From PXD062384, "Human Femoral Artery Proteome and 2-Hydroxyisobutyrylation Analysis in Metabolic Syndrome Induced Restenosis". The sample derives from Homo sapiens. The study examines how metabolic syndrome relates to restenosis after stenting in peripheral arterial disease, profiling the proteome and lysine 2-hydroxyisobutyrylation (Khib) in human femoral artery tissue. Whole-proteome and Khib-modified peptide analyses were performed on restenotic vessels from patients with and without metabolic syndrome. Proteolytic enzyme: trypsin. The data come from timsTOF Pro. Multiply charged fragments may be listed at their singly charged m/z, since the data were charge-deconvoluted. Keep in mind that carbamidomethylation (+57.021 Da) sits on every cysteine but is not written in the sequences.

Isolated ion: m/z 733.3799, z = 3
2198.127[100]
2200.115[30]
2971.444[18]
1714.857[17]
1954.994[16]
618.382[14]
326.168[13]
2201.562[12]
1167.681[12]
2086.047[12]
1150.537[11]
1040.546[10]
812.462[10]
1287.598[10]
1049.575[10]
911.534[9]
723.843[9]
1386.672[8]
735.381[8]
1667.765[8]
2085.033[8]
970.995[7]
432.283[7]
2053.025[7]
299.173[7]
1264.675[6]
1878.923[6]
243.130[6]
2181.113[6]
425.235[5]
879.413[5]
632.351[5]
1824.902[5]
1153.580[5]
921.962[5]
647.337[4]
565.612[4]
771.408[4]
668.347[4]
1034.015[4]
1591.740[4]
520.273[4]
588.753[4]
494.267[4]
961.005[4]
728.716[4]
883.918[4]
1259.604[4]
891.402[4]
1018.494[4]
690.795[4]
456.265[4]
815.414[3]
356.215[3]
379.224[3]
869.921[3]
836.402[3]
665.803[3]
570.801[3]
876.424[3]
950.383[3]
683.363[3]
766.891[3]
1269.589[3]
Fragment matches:
| m/z | ion |
|---|---|
| 243.130 | b2 |
| 356.215 | b3 |
| 432.283 | y4 |
| 456.265 | y9²⁺ |
| 618.382 | y6 |
| 632.351 | y12²⁺ |
| 812.462 | y8 |
| 883.918 | b16²⁺ |
| 911.534 | y9 |
| 921.962 | y17²⁺ |
| 1034.015 | y19-H2O²⁺ |
| 1150.537 | b10 |
| 1259.604 | a11 |
| 1269.589 | b11-H2O |
| 1287.598 | b11 |
| 1386.672 | b12 |
| 1667.765 | b15 |
| 1714.857 | y16 |
| 1824.902 | y17-H2O |
| 2085.033 | y19 |
| 2086.047 | y19 isotope |
| 2198.127 | precursor |
Peptide call: LEIQSQVDSQHVGHSVLTAK, carrying a sodium ion in place of a proton (+21.982 Da) at an undetermined site
Conf.: strong, 90%
Protein match: Apolipoprotein B-100 (APOB, P04114) | Position in protein: 2986-3005 | Organism: Homo sapiens